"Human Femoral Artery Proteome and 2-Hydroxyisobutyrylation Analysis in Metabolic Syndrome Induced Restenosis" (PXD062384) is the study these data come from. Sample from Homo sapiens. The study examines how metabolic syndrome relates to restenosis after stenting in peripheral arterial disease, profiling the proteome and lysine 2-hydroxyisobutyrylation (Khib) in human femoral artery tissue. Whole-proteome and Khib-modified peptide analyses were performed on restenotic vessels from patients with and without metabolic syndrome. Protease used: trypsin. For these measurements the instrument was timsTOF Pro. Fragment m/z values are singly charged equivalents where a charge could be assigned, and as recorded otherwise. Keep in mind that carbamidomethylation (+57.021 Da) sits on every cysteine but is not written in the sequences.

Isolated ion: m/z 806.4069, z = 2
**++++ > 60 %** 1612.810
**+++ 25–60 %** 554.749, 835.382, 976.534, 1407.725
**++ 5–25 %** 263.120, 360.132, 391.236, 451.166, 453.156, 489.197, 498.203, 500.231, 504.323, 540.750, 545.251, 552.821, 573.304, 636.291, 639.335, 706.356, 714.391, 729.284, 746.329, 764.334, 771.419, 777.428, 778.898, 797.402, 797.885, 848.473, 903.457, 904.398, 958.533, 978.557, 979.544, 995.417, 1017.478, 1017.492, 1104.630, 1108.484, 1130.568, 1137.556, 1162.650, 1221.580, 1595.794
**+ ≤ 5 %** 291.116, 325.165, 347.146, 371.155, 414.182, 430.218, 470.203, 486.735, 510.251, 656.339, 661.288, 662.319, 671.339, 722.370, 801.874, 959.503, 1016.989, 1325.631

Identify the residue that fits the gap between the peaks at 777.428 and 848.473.
Difference 71.045, in line with alanine (A) (residue mass 71.037).

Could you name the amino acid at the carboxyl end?
K (lysine).

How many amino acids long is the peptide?
It contains 14 residues.

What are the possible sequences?
GFMDGKQACILMIK (99%)

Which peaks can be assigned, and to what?
mz,ion
391.236,y3
504.323,y4
777.428,y6
848.473,y7
976.534,y8
1104.630,y9
552.821,y9^2
1407.725,y12
451.166,b4
636.291,b6
764.334,b7
835.382,b8
995.417,b9
498.203,b9^2
1108.484,b10
554.749,b10^2
1221.580,b11
959.503,y8-17
746.329,b7-18
489.197,b9-18^2
797.402,precursor-18^2
797.885,precursor-17^2
360.132,internal QAC

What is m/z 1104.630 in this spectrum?
m/z 1104.630: y9, the last 9 residues (KQACILMIK), charge 1+.